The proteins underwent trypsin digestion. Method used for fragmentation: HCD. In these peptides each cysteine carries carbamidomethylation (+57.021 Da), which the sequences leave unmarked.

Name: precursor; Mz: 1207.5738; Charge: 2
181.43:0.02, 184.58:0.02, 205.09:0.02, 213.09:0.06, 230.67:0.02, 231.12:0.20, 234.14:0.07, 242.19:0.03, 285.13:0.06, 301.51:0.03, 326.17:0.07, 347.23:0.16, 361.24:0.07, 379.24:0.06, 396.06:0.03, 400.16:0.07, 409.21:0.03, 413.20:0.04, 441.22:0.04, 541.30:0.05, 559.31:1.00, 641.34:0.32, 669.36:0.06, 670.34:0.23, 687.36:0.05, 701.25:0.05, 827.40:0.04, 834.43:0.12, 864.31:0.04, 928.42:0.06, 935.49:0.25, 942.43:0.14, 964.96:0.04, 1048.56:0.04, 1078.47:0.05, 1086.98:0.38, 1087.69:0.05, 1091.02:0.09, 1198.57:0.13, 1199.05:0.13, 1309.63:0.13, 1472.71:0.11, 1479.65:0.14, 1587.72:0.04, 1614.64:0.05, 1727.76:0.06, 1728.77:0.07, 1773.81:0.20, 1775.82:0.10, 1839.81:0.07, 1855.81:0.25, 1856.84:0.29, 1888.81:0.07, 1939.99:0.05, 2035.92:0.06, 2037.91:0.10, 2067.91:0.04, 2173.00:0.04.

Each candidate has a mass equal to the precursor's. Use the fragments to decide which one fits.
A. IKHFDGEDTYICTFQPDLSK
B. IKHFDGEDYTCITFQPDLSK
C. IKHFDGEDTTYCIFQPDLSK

Option: B; peptide: IKHFDGEDYTCITFQPDLSK.

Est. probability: 99%
Peak labels: 559.31 [y5], 1086.98 [y18^2], 641.34 [b5], 935.49 [y8], 1855.81 [b15], 670.34 [y6-NH3], 1773.81 [y15], 347.23 [y3], 1479.65 [b12], 942.43 [b8], 1199.05 [p-NH3^2], 1198.57 [p-H2O^2], 1309.63 [y11], 834.43 [y7], 1472.71 [y12], 1091.02 [b18^2], 400.16 [HFD internal], 326.17 [PDL internal], 234.14 [y2], 1728.77 [b14 isotope], 361.24 [b3-H2O], 1888.81 [y16], 285.13 [HF internal], 213.09 [PD internal], 2035.92 [y17], 1727.76 [b14], 669.36 [y6-H2O], 379.24 [b3], 928.42 [b15^2], 541.30 [y5-H2O], 687.36 [y6], 1078.47 [y18-NH3^2], 413.20 [PDLS internal], 1587.72 [y13], 1048.56 [y9], 2067.91 [b17], 827.40 [b7], 242.19 [b2]